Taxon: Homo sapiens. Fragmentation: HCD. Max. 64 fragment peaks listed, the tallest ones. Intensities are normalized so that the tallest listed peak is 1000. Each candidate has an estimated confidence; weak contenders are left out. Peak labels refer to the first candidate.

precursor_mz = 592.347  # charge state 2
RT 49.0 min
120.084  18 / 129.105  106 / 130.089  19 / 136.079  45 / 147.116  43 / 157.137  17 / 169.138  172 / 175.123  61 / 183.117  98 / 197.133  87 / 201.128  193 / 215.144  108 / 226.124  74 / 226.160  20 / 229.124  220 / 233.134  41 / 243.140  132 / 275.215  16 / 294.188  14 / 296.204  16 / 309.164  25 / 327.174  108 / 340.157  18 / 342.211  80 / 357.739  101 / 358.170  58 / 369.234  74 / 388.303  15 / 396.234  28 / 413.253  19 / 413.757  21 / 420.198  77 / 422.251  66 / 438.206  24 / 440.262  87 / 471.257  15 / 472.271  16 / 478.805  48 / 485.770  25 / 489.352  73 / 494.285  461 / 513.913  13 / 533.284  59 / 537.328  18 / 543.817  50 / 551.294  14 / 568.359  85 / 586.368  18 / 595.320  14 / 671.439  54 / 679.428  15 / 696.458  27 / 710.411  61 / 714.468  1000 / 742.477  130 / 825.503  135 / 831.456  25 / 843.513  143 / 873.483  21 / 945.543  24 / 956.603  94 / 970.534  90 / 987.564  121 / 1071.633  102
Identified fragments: none
First choice: RAIEYLYKK (toss-up, 60%) or none of these (toss-up, 40%)
Measured neutral mass: 1182.679 Da